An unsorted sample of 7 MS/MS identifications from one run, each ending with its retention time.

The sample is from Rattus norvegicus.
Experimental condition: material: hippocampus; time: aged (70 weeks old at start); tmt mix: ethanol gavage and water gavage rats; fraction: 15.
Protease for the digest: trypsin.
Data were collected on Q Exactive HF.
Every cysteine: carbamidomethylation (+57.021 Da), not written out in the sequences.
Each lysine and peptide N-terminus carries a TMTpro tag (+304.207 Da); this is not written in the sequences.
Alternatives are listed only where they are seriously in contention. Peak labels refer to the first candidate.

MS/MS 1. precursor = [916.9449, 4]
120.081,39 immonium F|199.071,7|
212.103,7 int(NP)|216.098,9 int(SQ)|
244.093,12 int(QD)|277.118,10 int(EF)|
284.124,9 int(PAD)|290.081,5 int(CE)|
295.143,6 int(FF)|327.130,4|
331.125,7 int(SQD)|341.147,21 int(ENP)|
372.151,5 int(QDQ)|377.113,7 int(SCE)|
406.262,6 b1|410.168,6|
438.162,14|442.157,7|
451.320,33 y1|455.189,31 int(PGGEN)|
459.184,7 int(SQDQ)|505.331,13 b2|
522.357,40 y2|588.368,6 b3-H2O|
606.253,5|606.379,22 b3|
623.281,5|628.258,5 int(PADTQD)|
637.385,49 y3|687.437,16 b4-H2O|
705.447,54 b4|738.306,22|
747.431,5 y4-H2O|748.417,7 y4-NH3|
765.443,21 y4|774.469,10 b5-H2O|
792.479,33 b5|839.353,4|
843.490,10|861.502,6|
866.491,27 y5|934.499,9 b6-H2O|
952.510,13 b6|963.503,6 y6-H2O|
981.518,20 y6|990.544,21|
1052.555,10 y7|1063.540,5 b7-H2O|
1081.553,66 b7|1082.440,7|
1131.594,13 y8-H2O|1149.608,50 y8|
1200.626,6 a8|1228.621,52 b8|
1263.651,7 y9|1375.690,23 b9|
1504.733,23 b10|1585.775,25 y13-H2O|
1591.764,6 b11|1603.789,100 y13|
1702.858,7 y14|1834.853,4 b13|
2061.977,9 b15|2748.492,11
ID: TVTVSCEFFESQDQVPGGENPADTQDAK
Estimated probability: 99%
Also possible: nothing close
tR = 77.5 min

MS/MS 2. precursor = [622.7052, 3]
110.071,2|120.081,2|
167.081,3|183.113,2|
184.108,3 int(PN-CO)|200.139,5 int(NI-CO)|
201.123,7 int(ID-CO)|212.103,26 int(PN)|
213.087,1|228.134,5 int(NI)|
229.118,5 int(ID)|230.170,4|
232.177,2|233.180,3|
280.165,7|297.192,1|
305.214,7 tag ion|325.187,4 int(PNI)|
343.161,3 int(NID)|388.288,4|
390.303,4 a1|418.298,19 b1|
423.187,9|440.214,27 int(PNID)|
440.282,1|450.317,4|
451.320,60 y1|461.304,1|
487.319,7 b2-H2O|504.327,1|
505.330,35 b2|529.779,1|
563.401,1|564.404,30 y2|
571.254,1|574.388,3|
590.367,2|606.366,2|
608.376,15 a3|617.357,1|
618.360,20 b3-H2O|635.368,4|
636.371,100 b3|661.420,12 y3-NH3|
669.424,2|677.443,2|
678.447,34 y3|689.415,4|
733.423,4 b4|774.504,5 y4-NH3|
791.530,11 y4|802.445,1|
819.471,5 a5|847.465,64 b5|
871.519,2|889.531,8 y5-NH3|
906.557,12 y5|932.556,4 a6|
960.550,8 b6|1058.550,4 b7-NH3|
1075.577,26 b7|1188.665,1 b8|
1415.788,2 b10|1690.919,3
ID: ISMPNIDLNLK
Estimated probability: 99%
Also possible: nothing close
tR = 89.6 min

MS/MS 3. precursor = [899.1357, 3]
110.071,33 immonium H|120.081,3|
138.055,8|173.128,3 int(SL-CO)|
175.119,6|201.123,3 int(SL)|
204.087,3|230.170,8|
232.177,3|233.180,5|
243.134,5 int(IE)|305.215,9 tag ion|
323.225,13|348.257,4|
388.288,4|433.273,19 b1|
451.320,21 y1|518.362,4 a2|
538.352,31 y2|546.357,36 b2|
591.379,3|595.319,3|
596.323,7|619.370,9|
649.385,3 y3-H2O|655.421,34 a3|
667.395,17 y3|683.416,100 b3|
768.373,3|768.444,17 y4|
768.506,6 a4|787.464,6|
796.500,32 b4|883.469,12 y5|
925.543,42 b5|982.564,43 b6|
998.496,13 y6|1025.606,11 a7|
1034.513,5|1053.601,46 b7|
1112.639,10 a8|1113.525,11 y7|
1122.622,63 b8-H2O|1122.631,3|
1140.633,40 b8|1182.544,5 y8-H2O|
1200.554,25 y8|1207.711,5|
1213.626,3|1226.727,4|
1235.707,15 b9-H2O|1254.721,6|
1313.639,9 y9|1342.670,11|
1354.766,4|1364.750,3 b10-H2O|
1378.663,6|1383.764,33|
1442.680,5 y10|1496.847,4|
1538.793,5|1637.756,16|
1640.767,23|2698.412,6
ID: QLHIEGASLELSDDDTESK
Estimated probability: 99%
Also possible: nothing close
tR = 65.3 min

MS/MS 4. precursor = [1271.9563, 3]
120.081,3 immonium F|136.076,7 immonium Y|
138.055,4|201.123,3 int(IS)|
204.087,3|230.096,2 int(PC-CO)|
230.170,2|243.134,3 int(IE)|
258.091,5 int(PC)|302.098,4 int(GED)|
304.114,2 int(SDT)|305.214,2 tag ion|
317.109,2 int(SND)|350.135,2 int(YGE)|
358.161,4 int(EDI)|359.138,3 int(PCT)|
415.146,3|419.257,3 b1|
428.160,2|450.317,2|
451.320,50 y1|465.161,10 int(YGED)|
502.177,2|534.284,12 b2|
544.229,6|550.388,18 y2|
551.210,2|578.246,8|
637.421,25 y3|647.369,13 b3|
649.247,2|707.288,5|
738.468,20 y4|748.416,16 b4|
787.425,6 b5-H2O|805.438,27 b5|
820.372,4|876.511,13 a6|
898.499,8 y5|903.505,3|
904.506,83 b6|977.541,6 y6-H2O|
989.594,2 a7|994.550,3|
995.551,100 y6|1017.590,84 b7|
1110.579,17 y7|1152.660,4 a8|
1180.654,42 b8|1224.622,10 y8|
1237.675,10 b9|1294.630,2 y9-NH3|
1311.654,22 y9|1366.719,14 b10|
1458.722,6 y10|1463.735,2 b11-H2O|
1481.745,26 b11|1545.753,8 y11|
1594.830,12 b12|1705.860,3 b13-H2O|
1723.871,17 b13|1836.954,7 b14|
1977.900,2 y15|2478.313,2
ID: NDLTGVLYGEDIEISDTESFSNDPCTSVK
Estimated probability: 99%
Also possible: nothing close
tR = 92.8 min

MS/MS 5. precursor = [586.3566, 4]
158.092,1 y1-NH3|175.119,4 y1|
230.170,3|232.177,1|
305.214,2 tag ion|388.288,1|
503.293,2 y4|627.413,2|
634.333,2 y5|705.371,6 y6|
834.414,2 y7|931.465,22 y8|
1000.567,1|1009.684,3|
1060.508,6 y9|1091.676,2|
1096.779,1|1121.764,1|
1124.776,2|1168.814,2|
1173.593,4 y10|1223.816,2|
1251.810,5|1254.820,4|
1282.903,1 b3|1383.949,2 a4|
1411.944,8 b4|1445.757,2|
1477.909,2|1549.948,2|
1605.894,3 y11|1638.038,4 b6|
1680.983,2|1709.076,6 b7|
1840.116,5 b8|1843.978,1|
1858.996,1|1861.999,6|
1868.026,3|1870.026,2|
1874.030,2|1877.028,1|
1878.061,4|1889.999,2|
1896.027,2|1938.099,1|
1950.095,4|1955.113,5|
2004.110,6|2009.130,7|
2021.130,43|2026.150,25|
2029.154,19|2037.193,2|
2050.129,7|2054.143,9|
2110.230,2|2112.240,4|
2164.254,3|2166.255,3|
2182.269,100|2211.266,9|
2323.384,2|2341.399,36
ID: KKIEPEAMLQSR
Estimated probability: 99%
Also possible: nothing close
tR = 47.4 min

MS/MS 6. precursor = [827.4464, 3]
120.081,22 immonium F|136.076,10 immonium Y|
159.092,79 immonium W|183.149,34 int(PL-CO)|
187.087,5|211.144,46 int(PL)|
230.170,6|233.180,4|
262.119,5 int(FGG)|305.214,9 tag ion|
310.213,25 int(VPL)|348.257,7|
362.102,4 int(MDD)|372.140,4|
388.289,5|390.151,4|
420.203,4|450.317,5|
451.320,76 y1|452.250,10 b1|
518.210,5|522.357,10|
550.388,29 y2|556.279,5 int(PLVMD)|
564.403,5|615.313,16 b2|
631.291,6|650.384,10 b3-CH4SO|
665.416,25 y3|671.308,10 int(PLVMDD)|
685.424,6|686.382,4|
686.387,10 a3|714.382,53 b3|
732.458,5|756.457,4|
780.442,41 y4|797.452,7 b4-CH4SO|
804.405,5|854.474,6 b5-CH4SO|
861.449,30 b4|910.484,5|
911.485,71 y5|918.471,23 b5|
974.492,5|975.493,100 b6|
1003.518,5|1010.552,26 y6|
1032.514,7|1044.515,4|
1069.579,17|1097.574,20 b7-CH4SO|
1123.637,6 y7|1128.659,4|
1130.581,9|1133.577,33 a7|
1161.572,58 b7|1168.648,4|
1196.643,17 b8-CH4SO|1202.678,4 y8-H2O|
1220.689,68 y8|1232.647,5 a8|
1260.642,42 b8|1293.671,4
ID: M(ox)YVFGGWVPLVMDDVK
Estimated probability: 99%
Also possible: nothing close
tR = 101.7 min

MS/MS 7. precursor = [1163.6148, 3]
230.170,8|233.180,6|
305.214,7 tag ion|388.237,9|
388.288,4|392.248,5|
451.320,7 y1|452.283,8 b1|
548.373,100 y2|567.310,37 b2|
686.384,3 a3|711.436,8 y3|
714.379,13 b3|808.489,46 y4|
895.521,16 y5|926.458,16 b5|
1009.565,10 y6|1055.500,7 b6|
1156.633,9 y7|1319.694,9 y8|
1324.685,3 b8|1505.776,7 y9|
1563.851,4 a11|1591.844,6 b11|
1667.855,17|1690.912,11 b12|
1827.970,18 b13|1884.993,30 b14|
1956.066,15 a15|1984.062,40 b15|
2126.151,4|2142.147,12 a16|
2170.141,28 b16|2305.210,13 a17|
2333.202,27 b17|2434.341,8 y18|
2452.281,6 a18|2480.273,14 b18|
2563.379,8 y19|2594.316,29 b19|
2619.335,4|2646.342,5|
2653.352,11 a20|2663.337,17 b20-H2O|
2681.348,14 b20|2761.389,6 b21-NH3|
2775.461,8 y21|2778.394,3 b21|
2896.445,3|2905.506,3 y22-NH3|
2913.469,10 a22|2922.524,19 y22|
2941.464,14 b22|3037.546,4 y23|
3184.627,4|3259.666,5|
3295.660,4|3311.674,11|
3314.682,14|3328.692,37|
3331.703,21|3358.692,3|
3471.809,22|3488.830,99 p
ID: FDFPDELRPAVVHGVWYFNSPYPK
Estimated probability: 99%
Also possible: nothing close
tR = 90.1 min